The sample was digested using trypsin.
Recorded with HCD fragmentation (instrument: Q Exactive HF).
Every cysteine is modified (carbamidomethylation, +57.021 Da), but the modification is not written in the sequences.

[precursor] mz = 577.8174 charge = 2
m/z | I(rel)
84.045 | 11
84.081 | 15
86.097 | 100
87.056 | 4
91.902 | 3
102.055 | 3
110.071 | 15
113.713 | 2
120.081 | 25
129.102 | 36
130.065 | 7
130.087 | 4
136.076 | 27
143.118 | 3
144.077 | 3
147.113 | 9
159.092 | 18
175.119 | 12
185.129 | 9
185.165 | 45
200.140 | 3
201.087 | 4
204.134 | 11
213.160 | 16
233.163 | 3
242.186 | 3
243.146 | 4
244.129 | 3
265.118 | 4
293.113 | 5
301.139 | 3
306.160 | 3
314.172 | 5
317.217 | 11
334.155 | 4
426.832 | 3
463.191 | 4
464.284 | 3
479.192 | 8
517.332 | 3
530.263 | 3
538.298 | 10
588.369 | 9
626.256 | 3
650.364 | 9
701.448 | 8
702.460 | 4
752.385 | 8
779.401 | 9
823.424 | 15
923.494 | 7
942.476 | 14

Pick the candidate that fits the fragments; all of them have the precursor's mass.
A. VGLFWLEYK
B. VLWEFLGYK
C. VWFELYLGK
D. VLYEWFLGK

Answer D: VLYEWFLGK. Matched b and y fragment ions: 1 for A, 3 for B, 3 for C and 8 for D.

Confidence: high
Assignments: Imm-E-H2O = 84.045, Imm-K-NH3 = 84.081, Imm-L/I = 86.097, Imm-E = 102.055, Imm-F = 120.081, y1-H2O = 129.102, y1-NH3 = 130.087, Imm-Y = 136.076, y1 = 147.113, Imm-W = 159.092, a2 = 185.165, y2 = 204.134, b2 = 213.160, int. YE-CO = 265.118, int. YE = 293.113, int. WF-CO = 306.160, y3 = 317.217, int. WF = 334.155, y4 = 464.284, int. YEW = 479.192, int. YEWF = 626.256, y5 = 650.364, y6 = 779.401, y7 = 942.476